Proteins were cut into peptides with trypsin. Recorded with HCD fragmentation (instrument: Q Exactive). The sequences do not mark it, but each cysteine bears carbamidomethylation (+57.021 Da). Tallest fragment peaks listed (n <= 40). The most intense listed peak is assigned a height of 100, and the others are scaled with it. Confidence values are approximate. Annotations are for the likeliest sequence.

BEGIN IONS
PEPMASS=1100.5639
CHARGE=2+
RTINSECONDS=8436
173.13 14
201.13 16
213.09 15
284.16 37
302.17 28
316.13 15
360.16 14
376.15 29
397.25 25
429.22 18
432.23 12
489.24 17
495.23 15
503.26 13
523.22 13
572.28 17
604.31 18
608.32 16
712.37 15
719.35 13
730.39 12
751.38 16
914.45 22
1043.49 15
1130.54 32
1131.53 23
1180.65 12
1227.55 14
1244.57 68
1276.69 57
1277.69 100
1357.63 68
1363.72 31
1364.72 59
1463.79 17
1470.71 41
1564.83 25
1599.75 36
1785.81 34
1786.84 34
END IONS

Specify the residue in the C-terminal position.
It is arginine (R).

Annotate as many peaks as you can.
y3 (432.23), y4 (503.26), y5 (604.31), y6 (751.38), y7 (914.45), y8 (1043.49), y9 (1130.54), y10 (1244.57), y11 (1357.63), y12 (1470.71), b2 (201.13), b3 (302.17), b6 (730.39), y10-NH3 (1227.55), b3-H2O (284.16), b4-H2O (397.25), b6-H2O (712.37), a2 (173.13), internal WE (316.13), internal IWE (429.22)

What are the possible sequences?
- TVTIWEIINSEYFTAEQR (confidence 99%)

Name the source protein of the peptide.
Plectin (PLEC, Q15149), residues 3058 to 3075.

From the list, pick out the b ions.
b2, b3 and b6.

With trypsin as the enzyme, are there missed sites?
Zero missed sites.